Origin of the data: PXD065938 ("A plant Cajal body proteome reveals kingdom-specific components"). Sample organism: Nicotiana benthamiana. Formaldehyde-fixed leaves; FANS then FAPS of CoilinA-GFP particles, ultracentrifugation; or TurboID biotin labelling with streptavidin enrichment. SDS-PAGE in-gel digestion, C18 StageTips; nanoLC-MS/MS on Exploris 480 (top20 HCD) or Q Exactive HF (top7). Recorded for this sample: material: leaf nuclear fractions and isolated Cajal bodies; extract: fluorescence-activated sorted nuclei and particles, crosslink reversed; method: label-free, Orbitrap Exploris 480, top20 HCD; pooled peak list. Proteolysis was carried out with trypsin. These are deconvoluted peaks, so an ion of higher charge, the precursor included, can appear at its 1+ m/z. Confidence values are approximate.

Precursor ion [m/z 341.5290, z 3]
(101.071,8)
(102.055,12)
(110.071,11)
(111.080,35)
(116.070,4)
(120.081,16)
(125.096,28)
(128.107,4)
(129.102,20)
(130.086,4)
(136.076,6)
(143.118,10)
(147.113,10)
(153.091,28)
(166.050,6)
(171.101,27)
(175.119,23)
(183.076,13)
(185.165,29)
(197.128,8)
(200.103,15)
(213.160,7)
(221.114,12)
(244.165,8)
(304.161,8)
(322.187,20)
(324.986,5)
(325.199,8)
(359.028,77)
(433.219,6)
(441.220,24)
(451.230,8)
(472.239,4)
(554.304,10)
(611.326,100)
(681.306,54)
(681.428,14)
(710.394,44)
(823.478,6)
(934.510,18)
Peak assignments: 101.07 -> Imm-Q | 102.06 -> Imm-E | 110.07 -> Imm-H | 175.12 -> y1 | 183.08 -> b2-NH3 | 200.10 -> b2 | 221.11 -> y3++ | 304.16 -> y2 | 441.22 -> y3 | 554.30 -> y4 | 611.33 -> y5 | 710.39 -> y6 | 823.48 -> y7 | 934.51 -> y8-NH3
Best match: AQLVGIHER
Confidence: very high, 99%
PTMs: none
Calculated monoisotopic mass: 1021.5669 Da
Error: -1.7 ppm
Measured neutral mass: 1021.565 Da
Order taken from the database: A1-Q2